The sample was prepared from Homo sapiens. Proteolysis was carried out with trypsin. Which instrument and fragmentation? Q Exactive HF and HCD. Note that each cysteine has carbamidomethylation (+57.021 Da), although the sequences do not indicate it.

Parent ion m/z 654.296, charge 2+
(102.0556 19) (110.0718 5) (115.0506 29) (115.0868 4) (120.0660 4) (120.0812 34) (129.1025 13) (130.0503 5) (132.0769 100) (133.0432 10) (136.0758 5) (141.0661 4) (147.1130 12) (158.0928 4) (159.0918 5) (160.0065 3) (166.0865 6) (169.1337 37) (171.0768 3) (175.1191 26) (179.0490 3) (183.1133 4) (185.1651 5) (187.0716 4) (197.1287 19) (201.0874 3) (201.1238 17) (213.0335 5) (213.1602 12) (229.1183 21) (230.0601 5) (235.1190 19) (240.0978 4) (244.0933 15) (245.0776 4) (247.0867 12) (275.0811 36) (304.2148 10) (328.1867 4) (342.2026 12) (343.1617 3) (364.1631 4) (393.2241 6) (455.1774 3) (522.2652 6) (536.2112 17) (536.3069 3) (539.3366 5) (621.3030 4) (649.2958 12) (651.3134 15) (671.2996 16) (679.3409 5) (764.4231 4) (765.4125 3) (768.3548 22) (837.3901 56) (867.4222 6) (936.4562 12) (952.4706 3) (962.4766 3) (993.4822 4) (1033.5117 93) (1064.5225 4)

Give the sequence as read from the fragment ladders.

The precursor ion (m/z 654.296, charge 2+) has a neutral mass of 1306.577 Da.

y series, read from the C-terminus, beginning at water plus a proton (19.018):
y1 175.1191: +156.1013 = R
y3 393.2241: +218.1050 = a gap that could be A + F
y4 522.2652: +129.0411 = E
y5 651.3134: +129.0482 = E
y6 837.3901: +186.0767 = W
y7 936.4562: +99.0661 = V
y8 1033.5117: +97.0555 = P
Beyond the last y ion, up to the whole peptide (MH+): 274.07 = a gap that could be C(+57.02) + N

These steps get as far as <gap 274.07>PVWEE<gap 218.1050>R, leaving the gaps open.

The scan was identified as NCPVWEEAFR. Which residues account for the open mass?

Gap 274.07 -> NC[Carbamidomethyl] (274.074)
Gap 218.1050 -> AF (218.106)
Total: 1306.576 Da calculated, 1306.577 Da from the precursor.

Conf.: 99%
Fragment annotation:
| m/z | ion |
|---|---|
| 175.12 | y1 |
| 393.22 | y3 |
| 522.27 | y4 |
| 651.31 | y5 |
| 837.39 | y6 |
| 936.46 | y7 |
| 1033.51 | y8 |
| 275.08 | b2 |
| 158.09 | y1-NH3 |
| 247.09 | a2 |
| 102.06 | E immonium |
| 120.08 | F immonium |
| 133.04 | C(cam) immonium |
| 159.09 | W immonium |